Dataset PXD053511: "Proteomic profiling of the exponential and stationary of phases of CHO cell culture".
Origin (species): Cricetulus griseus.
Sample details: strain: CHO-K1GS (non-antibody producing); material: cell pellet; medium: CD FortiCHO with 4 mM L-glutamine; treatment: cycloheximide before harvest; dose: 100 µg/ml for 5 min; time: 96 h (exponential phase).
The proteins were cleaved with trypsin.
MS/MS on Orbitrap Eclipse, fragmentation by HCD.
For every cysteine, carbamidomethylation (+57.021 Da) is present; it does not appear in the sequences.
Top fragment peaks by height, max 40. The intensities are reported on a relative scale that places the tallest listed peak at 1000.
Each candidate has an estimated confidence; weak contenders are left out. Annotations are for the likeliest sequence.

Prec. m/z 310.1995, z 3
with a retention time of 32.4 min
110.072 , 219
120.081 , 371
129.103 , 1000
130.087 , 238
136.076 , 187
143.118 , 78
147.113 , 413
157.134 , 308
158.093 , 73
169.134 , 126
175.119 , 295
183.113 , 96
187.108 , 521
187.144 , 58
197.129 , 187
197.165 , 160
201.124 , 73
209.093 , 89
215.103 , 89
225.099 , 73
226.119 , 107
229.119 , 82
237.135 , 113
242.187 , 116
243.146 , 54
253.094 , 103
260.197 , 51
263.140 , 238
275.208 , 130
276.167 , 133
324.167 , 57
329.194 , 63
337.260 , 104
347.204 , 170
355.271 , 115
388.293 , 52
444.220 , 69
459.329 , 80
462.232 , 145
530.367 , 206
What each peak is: 147.113 y1 +K, 275.208 y2 +K, 388.293 y3 +L, 459.329 y4 +A, 530.367 y5 +A, 129.103 y1-H2O, 130.087 y1-NH3, 157.134 a2
Rank 1: ALDVAALKK
Posterior probability: 0.99
Competing matches: none
Mods: none
Backbone bonds with an ion: 5 of 8
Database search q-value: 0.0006
Neutral mass: 927.577 Da
Residues the ladder does not order: A1-V4